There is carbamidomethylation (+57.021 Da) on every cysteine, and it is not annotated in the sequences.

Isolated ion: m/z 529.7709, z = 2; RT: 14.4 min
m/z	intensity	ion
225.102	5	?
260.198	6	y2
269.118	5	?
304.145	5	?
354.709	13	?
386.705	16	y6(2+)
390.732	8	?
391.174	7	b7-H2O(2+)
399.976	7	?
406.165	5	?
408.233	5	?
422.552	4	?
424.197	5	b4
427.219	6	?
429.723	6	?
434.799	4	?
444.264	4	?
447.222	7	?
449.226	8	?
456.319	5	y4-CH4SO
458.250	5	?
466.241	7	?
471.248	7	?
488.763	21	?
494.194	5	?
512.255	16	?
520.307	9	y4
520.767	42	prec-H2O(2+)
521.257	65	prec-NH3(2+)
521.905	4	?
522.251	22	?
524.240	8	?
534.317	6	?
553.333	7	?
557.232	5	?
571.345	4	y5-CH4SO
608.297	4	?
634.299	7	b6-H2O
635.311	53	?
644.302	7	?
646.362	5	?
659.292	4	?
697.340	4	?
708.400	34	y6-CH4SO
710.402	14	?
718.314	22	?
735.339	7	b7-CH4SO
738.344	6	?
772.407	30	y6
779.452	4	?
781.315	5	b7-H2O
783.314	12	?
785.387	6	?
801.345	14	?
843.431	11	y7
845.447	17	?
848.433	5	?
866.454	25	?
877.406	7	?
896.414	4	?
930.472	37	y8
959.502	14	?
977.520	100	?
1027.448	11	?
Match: QSAHDLM[+15.9949]IK
Estimated confidence: 99%
PTMs: oxidation on M7
Chemical formula: C44H75N13O15S
Bonds covered: 6 of 8
Protein: Uncharacterized protein (SAMN05444388_11124, A0A1M5T826)
Position in protein: 283-291
Species: Flavobacterium johnsoniae
Observed mass: 1057.527 Da

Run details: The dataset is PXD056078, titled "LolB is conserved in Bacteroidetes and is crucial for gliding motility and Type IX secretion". The sample derives from Flavobacterium johnsoniae. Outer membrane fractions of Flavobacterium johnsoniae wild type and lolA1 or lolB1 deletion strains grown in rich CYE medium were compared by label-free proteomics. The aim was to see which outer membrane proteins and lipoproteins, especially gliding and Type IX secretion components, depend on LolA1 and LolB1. Digestion protease: trypsin. Instrument used: timsTOF Pro.